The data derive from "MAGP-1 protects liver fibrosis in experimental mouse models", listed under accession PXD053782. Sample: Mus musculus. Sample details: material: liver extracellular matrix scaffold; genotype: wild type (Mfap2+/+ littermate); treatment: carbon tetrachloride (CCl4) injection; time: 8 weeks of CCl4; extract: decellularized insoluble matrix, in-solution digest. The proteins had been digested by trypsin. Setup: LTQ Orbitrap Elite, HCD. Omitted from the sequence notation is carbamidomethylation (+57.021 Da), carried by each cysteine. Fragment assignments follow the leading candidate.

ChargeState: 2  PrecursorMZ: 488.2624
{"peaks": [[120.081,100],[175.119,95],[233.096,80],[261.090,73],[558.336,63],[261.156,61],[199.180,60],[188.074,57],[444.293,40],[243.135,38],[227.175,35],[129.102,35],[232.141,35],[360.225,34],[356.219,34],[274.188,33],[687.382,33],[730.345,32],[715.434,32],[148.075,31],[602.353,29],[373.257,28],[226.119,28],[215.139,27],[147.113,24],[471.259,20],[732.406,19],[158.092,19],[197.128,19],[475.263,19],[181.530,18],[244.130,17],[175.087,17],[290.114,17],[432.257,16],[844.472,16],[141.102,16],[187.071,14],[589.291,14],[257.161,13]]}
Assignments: 147.113 -> y1 +K, 261.156 -> y2 +N, 360.225 -> y3 +V, 602.353 -> y5 +LE, 715.434 -> y6 +L, 844.472 -> y7 +E, 261.090 -> b2 +ME, 129.102 -> y1-18, 244.130 -> y2-17, 471.259 -> y4-18, 233.096 -> a2, 356.219 -> internal ELL
Likeliest peptide: MELLEVNK
Reliability: almost certain, 99%
Not ruled out: none
Molecular formula: C42H74N10O14S
Calculated monoisotopic mass: 974.5107 Da
Bonds covered: 6 of 7
From protein: TNFAIP3-interacting protein 1 (Tnip1, Q9WUU8)
Location: 324-331
Organism: Mus musculus
Order taken from the database: L4-E5